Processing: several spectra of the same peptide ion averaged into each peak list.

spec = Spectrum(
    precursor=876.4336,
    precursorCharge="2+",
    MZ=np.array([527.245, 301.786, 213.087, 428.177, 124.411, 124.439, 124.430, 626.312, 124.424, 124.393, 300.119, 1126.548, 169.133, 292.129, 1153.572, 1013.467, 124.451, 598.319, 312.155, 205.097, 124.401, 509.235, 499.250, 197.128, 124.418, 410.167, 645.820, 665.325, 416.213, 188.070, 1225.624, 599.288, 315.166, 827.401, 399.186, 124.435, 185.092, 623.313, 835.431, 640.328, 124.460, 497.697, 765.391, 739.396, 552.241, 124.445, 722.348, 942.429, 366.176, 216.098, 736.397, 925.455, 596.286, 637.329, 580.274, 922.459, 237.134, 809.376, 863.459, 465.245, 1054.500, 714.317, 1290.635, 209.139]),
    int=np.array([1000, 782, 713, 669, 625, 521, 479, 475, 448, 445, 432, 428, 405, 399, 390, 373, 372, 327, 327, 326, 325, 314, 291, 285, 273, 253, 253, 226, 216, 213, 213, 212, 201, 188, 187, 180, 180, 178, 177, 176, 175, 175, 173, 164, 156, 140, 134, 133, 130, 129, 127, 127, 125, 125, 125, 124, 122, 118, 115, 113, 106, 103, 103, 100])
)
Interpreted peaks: 205.097 [y1] | 292.129 [y2] | 599.288 [y5] | 714.317 [y6] | 827.401 [y7] | 942.429 [y8] | 1013.467 [y9] | 1126.548 [y10] | 1225.624 [y11] | 197.128 [b2] | 312.155 [b3] | 399.186 [b4] | 527.245 [b5] | 626.312 [b6] | 739.396 [b7] | 925.455 [b9] | 1153.572 [b11] | 1290.635 [b12] | 645.820 [b12 2+] | 509.235 [b5-H2O] | 169.133 [a2] | 499.250 [a5] | 598.319 [a6] | 300.119 [internal PDS] | 315.166 [internal SQV] | 366.176 [internal LDH] | 428.177 [internal PDSQ] | 465.245 [internal LDHV] | 640.328 [internal PDSQVL]
Top candidate: VPDSQVLADLDHVASW (confident)
PTMs: none
Bond coverage: 13 of 15
Protein's organism: Escherichia coli

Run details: Species: Escherichia coli. The fragmentation method was HCD.